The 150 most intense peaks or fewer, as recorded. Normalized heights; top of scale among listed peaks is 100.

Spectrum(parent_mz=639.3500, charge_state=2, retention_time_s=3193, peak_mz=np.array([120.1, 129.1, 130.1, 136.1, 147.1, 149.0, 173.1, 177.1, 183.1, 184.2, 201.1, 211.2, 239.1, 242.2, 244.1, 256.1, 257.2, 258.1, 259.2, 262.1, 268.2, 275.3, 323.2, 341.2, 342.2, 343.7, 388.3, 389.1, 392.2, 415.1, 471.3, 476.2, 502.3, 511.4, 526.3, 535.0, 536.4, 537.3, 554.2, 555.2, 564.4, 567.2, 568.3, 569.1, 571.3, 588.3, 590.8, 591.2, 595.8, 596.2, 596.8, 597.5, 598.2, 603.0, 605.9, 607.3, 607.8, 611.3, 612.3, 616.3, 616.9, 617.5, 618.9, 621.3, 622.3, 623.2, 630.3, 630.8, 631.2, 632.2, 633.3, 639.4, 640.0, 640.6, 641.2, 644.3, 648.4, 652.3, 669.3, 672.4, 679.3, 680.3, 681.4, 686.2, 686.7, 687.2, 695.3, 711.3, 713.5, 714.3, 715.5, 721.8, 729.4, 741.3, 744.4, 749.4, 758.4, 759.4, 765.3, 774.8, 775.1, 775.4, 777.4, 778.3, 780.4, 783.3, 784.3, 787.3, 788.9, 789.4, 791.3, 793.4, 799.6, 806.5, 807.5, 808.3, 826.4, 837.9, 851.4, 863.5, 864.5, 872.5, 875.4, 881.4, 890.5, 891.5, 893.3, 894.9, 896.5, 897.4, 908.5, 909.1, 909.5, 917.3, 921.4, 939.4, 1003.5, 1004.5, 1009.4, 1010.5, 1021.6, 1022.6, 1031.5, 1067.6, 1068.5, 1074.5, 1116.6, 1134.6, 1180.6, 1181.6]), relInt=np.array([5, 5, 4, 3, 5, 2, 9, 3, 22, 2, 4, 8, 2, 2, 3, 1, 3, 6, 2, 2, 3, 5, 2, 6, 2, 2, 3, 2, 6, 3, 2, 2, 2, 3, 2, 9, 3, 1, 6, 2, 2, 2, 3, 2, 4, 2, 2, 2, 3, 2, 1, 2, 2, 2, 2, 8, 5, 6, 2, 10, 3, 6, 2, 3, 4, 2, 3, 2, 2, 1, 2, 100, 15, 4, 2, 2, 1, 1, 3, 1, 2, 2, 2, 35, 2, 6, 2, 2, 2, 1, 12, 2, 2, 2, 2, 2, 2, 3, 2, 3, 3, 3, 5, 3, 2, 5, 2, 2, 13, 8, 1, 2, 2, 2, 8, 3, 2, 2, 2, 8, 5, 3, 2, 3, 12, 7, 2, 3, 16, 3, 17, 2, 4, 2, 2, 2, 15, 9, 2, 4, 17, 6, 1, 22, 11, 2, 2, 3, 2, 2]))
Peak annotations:
- 183.1: a2
- 1067.6: y10
- 1003.5: b10
- 890.5: b9
- 1068.5: y10 isotope
- 1004.5: b10 isotope
- 789.4: y7-NH3
- 863.5: y8
- 211.2: b2
- 891.5: b9 isotope
- 258.1: y2-NH3
- 275.3: y2
- 147.1: y1
- 777.4: b8
- 864.5: y8 isotope
- 120.1: immonium F
- 129.1: y1-H2O
- 1010.5: y9
- 257.2: y2-H2O
- 630.3: b7
- 268.2: b3
- 388.3: y3
- 778.3: b8 isotope
- 415.1: b4
- 872.5: b9-H2O
- 759.4: b8-H2O
- 806.5: y7
- 1180.6: y11
- 1181.6: y11 isotope
- 648.4: y5
Likeliest peptide: PIGM(+15.99)GGTFIIQK
Conf.: 0.99
Calculated mass: 1276.6849 Da
Precursor mass error: +0.4 ppm
Matched intensity: 27%
Backbone bonds with an ion: 10 of 11
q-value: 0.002
Source protein: Ester hydrolase C11orf54 (C11orf54, Q9H0W9)
Residues: 200-211
Species: Homo sapiens
Observed mass: 1276.685 Da

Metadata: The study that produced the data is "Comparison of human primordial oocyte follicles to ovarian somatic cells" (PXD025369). The biological material was derived from Homo sapiens. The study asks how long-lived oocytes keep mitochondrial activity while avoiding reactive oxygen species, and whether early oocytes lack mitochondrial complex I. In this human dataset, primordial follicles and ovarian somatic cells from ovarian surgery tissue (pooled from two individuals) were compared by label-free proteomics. Conditions of this sample: clinical group: ovarian surgery patients. enzyme=trypsin. Acquired on Orbitrap Eclipse with HCD. Expect fragment mass errors of up to 0.5 m/z.